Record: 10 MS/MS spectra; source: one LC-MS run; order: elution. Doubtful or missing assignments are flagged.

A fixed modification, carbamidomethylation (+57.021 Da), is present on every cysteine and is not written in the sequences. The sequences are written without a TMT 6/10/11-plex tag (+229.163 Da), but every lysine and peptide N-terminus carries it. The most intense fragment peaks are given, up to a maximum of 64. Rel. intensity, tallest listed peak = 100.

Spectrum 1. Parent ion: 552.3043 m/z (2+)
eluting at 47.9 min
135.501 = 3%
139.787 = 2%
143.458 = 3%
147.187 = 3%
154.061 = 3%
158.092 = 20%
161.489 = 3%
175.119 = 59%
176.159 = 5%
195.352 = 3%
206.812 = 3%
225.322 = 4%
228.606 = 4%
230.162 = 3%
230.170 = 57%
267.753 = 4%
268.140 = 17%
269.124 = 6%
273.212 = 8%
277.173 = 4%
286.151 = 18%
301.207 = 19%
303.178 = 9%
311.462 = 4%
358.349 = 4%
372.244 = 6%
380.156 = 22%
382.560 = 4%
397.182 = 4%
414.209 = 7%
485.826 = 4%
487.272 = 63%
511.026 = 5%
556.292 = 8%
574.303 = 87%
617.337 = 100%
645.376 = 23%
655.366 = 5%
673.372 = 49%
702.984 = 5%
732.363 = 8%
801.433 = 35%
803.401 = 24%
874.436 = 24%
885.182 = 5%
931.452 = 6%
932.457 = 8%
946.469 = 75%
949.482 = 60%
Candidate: AADSVQQR (secure, 99%)
Ions assigned: y1-NH3 (158.092); y1 (175.119); cleaved tag (230.170); a1 (273.212); y2-NH3 (286.151); b1 (301.207); y2 (303.178); b2 (372.244); y3-NH3 (414.209); b3 (487.272); b4-H2O (556.292); b4 (574.303); y5 (617.337); a5 (645.376); b5-H2O (655.366); b5 (673.372); y6 (732.363); b6 (801.433); y7 (803.401)

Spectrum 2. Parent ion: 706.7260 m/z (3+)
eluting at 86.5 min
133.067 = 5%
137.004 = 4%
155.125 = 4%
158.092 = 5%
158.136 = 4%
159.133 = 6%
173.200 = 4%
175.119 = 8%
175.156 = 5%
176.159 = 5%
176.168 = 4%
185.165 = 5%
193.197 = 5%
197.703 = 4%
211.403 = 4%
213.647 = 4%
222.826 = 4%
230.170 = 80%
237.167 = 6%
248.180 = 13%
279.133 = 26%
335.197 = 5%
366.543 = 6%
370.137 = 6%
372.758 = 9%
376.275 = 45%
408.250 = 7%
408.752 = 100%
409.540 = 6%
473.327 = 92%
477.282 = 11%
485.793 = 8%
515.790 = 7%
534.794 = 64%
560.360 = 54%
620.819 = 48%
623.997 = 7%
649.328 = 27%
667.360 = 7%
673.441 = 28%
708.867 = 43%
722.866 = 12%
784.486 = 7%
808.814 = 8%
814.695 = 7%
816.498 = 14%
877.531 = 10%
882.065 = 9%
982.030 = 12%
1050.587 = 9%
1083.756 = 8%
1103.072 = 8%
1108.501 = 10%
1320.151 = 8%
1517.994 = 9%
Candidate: KNDHDGDGFISPK picked at isotope +1 (secure, 99%)
Ions assigned: cleaved tag (230.170); y2++ (237.167); y1 (376.275); b3++ (408.752); y2 (473.327); b4++ (477.282); b5++ (534.794); y3 (560.360); b7++ (620.819); b8++ (649.328); y4 (673.441); b9++ (722.866); b3 (816.498); y6 (877.531)

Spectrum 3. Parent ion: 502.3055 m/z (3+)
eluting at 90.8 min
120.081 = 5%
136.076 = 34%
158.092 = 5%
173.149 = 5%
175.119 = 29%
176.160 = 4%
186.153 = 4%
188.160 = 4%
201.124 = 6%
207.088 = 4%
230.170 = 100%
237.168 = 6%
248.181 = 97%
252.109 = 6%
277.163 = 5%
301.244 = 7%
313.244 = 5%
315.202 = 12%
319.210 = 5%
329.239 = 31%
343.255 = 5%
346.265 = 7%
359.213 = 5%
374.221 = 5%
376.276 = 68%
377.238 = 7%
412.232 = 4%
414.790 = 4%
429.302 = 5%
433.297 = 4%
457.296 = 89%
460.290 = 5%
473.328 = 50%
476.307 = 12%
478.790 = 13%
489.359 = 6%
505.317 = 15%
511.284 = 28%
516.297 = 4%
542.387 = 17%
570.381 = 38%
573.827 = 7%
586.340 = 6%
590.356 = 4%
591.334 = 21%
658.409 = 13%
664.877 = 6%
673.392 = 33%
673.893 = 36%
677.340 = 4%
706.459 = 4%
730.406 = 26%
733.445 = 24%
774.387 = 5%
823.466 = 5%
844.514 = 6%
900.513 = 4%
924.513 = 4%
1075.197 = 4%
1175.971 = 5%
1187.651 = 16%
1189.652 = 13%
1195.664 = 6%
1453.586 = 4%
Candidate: FVDRVANPK picked at isotope +1 (secure, 99%)
Ions assigned: imm(F) (120.081); cleaved tag (230.170); y2++ (237.168); b4++ (374.221); y1 (376.276); b1 (377.238); y6++ (457.296); y2 (473.328); b2 (476.307); b7++ (516.297); b3 (591.334); y4 (658.409); b4-NH3 (730.406); b6-NH3 (900.513)

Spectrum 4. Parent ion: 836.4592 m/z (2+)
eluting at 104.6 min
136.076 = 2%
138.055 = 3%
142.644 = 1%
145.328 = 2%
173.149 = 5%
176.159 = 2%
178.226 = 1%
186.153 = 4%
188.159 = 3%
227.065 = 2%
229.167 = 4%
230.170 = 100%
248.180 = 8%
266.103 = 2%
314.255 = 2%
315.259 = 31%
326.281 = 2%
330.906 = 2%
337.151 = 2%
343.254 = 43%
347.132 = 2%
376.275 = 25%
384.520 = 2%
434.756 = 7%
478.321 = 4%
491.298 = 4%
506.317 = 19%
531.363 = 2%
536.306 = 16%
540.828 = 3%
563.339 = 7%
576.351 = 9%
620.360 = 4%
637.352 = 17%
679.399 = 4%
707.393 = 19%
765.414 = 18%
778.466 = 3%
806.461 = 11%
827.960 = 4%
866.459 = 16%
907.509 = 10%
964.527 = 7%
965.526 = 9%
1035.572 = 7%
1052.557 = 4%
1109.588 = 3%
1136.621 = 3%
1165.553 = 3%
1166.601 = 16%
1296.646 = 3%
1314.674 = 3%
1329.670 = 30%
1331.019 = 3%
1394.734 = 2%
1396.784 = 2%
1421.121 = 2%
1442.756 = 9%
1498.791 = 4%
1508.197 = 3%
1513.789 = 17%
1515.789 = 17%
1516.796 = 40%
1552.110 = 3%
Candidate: IYGGSVTGATCK (secure, 99%)
Ions assigned: imm(Y) (136.076); cleaved tag (230.170); a1 (315.259); b1 (343.254); y1 (376.275); a2 (478.321); b2 (506.317); y2 (536.306); b3 (563.339); b4 (620.360); y3 (637.352); a5 (679.399); b5 (707.393); y5 (765.414); a6 (778.466); b6 (806.461); y6 (866.459); b7 (907.509); b8 (964.527); y7 (965.526); b9 (1035.572); y8 (1052.557); y9 (1109.588); b10 (1136.621); y10 (1166.601); b11 (1296.646); y11 (1329.670)

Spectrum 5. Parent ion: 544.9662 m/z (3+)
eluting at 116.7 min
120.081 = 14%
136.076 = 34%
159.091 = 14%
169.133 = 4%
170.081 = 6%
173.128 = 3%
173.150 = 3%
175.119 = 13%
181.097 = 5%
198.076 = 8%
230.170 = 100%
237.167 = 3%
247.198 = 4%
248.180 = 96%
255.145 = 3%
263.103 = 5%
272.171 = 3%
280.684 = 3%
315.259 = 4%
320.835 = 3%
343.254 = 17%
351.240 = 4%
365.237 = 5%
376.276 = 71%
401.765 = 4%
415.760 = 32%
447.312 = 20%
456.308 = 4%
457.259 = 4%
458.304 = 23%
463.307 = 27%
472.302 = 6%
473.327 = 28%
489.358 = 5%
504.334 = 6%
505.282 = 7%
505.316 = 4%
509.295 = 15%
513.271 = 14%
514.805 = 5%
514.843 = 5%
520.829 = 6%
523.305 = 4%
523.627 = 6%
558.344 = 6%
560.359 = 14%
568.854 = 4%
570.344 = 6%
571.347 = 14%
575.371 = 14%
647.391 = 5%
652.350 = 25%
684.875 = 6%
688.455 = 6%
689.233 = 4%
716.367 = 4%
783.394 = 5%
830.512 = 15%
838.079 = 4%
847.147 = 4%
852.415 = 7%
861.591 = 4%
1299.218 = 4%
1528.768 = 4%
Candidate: STSFM(+15.99)SVSPSK picked at isotope +1 (probable, 90%)
Ions assigned: imm(F) (120.081); cleaved tag (230.170); y3-NH3++ (272.171); y3++ (280.684); y1 (376.276); y2 (463.307); b3 (505.282); y3 (560.359); y4 (647.391); b4 (652.350)

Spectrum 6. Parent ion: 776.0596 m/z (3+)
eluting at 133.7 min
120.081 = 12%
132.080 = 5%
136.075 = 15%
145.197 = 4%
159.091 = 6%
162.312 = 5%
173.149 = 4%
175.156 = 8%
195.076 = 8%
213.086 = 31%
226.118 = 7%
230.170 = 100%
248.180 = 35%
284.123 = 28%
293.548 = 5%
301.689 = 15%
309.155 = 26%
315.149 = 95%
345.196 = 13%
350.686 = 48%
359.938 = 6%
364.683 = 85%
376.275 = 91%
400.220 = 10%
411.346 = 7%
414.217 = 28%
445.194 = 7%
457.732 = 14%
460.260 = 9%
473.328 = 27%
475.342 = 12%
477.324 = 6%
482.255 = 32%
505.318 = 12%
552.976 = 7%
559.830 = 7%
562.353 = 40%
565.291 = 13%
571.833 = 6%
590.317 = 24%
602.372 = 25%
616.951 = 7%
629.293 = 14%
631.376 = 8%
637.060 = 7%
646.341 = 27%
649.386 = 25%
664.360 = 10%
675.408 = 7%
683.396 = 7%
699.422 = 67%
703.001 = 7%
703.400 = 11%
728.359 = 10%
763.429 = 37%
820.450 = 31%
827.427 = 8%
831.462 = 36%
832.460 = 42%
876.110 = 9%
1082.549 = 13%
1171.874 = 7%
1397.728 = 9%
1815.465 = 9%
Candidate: DHM(+15.99)VVSSELDFGNSWK picked at isotope +1 (secure, 99%)
Ions assigned: imm(F) (120.081); imm(W) (159.091); cleaved tag (230.170); b3++ (315.149); b1 (345.196); b4++ (364.683); y1 (376.275); b5++ (414.217); internal SELD (445.194); b6++ (457.732); b2 (482.255); y2 (562.353); b3-CH4SO (565.291); b3 (629.293); y3-H2O (631.376); y3 (649.386); b4-CH4SO (664.360); b4 (728.359); y4 (763.429); y5 (820.450); b5 (827.427); y7 (1082.549)

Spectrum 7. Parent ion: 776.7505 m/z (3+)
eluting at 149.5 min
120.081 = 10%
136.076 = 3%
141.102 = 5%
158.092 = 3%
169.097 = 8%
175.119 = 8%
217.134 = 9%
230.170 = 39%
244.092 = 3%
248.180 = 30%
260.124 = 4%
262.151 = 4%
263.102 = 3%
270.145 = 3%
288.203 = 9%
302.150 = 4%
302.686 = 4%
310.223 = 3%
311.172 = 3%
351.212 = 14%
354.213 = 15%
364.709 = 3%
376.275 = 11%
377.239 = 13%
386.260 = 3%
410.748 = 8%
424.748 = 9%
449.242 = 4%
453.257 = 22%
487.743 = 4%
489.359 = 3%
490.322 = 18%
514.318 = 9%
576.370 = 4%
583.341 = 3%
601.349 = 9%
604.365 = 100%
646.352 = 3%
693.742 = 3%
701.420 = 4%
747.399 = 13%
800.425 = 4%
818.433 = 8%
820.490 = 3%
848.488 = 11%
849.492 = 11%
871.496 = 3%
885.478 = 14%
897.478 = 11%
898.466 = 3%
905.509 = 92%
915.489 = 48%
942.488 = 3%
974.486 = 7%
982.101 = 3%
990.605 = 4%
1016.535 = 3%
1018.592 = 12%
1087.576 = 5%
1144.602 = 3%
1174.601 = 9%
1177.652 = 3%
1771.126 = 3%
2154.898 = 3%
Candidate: FINPFGLASATPATSTSM(+15.99)IR picked at isotope +1 (favoured, 75%); else FINPFGLASATP(+15.99)ATSTSMIR picked at isotope +1 (outside chance, 15%)
Ions assigned, assuming the first: imm(F) (120.081); internal PA-CO (141.102); y1-NH3 (158.092); internal PA (169.097); y1 (175.119); cleaved tag (230.170); internal SAT (260.124); internal ATP (270.145); y2 (288.203); internal PFG (302.150); b1 (377.239); b2 (490.322); a3 (576.370); b3 (604.365); y6-CH4SO (646.352); b4 (701.420); y7-CH4SO (747.399); y8-CH4SO (818.433); a5 (820.490); b5 (848.488); b5 isotope (849.492); b6 (905.509); y9-CH4SO (915.489); y10-CH4SO (1016.535); b7 (1018.592); y11-CH4SO (1087.576); y12-CH4SO (1174.601)

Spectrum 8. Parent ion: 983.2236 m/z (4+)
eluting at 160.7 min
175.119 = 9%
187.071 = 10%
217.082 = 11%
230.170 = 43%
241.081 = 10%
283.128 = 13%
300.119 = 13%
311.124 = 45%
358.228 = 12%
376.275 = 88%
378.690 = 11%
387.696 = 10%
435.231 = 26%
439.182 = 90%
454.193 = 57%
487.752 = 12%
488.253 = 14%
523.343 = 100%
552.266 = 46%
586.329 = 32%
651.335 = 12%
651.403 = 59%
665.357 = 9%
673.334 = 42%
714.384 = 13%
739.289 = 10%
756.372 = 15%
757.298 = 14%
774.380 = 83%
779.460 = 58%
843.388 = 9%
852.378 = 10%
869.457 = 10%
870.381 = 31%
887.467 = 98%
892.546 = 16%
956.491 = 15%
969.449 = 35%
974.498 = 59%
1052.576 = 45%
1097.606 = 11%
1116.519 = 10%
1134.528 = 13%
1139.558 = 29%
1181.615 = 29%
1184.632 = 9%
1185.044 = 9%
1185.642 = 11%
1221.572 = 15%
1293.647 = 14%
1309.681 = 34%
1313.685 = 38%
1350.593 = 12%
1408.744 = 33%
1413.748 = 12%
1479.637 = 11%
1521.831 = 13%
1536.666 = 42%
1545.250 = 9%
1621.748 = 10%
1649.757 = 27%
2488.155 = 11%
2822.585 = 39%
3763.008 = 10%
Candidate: QGEETLSCSEEGLPGPSDSSELVQECLQQFK picked at isotope +3 (secure, 99%)
Ions assigned: internal GE (187.071); internal SE (217.082); cleaved tag (230.170); internal PSD (300.119); b1 (358.228); y1 (376.275); internal PGPSD (454.193); y2 (523.343); y3 (651.403); b4 (673.334); b5-H2O (756.372); b5 (774.380); y4 (779.460); y12++ (869.457); b6 (887.467); y5 (892.546); b7-H2O (956.491); b7 (974.498); y6 (1052.576); b8-H2O (1116.519); b8 (1134.528); y18++ (1139.558); y7 (1181.615); b9 (1221.572); y8 (1309.681); b10 (1350.593); y9 (1408.744); b11 (1479.637); y10 (1521.831); b12 (1536.666); a13 (1621.748); b13 (1649.757)

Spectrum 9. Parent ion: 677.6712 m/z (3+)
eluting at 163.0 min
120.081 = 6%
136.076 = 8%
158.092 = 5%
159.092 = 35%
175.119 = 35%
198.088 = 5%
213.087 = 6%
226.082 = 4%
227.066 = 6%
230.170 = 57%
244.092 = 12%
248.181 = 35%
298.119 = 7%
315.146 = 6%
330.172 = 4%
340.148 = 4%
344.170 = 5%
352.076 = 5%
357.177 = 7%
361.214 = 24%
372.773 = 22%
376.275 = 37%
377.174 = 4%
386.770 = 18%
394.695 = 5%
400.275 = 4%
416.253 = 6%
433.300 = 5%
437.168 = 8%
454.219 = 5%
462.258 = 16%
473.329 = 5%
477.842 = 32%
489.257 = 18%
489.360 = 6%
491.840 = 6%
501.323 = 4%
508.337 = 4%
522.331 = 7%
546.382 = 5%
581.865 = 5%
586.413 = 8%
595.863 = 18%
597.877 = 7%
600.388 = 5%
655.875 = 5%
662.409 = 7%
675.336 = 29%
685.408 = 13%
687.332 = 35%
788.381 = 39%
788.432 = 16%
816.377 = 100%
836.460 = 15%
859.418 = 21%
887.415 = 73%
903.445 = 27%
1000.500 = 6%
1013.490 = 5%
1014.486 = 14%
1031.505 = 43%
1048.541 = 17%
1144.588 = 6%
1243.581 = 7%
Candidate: MTD(-18.01)QEAIQDLWQWR (probable, 85%)
Ions assigned: y1-NH3 (158.092); imm(W) (159.092); y1 (175.119); internal D(-18.01)Q-CO (198.088); internal D(-18.01)Q (226.082); cleaved tag (230.170); internal QD (244.092); internal WQ (315.146); y2-NH3 (344.170); internal IQD (357.177); b1 (361.214); b2 (462.258); y3 (489.257); y4 (675.336); b4 (687.332); a5 (788.381); b5 (816.377); a6 (859.418); b6 (887.415); y6 (903.445); b7 (1000.500); y7-H2O (1013.490); y7-NH3 (1014.486); y7 (1031.505); y8 (1144.588); b9 (1243.581)

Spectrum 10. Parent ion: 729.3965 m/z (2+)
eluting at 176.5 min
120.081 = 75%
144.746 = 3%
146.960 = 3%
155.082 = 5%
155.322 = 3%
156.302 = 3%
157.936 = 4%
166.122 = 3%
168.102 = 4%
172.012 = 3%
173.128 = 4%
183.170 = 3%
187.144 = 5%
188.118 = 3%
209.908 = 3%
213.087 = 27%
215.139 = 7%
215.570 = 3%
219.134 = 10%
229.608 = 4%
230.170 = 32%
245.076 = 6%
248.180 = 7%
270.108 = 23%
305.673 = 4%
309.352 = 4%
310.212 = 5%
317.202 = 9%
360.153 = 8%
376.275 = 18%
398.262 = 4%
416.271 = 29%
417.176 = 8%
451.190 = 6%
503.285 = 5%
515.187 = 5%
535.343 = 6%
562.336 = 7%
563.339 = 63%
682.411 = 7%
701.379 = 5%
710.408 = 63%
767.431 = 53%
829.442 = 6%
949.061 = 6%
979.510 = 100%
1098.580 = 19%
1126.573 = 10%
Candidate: SVFFGPDFITV (secure, 99%)
Ions assigned: imm(F) (120.081); internal GP (155.082); internal IT-CO (187.144); internal PD (213.087); internal IT (215.139); y2 (219.134); cleaved tag (230.170); internal GPD (270.108); b1 (317.202); internal PDF (360.153); b2-H2O (398.262); b2 (416.271); internal FGPD (417.176); a3 (535.343); b3 (563.339); a4 (682.411); b4 (710.408); b5 (767.431); b7 (979.510); a8 (1098.580); b8 (1126.573)

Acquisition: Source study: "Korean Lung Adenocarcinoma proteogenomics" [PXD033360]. The sample under study is from Homo sapiens. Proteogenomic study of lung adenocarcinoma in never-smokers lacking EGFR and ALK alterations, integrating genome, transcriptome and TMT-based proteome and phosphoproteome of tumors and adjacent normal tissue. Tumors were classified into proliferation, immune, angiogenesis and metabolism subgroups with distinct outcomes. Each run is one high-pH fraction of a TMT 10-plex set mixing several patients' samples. Recorded for this sample: material: lung tissue; clinical group: never-smoker lung adenocarcinoma without EGFR or ALK alteration; extract: tryptic peptides, high-pH reversed-phase fraction, global proteome; fraction: 12. Cleaved with trypsin. Spectra were acquired by HCD fragmentation; the instrument was Q Exactive.